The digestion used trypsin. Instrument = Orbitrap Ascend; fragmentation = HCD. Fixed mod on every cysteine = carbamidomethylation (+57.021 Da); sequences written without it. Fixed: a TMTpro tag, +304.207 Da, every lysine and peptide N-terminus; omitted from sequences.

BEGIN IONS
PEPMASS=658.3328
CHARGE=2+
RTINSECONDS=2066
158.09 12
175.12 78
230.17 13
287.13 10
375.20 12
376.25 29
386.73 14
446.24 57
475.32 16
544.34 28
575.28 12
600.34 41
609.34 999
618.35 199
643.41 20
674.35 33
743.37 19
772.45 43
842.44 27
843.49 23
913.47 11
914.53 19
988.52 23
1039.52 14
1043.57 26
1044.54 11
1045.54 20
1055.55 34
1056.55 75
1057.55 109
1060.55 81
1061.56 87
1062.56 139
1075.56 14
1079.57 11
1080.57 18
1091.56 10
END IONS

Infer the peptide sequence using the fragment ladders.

Precursor (2+) at m/z 658.3328: neutral mass 1314.651 Da.

The y ions, taken from the C-terminus, build up from water plus a proton (19.018):
y1 175.12: +156.10 = R
y3 375.20: +200.08 = a gap consistent with A + E
y4 446.24: +71.04 = A
y5 575.28: +129.04 = E
y6 674.35: +99.07 = V
Whole peptide (MH+) minus the last y ion: 641.31 = a gap, not read here

Starting from a proton (1.007), the b series reads from the N-terminus:
b1 376.25: +375.24 = A with the terminal +304.21
b2 475.32: +99.07 = V

b 475.32 plus y 674.35 differs from the neutral mass plus two protons by 167.00 = S(+79.97)

These steps get as far as AVS[Phospho]VEA{200.08}R, leaving the gaps open.

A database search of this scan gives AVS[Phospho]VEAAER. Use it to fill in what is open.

- AE: calculated 200.080, observed 200.08
Total: 1314.651 Da calculated, 1314.651 Da from the precursor.

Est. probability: 0.99
Explained peaks: parent-H3PO4++ (609.34), y_1+ (175.12), y_4+ (446.24), b_5-H3PO4+ (772.45), y_6+ (674.35), b_1+ (376.25), b_3-H3PO4+ (544.34), y_8-H3PO4+ (842.44), b_8-H3PO4+ (1043.57), b_6-H3PO4+ (843.49), b_4-H3PO4+ (643.41), b_7-H3PO4+ (914.53), y_7-H3PO4+ (743.37), b_2+ (475.32), y_1-NH3+ (158.09), y_5+ (575.28), y_3+ (375.20), y_2-NH3+ (287.13)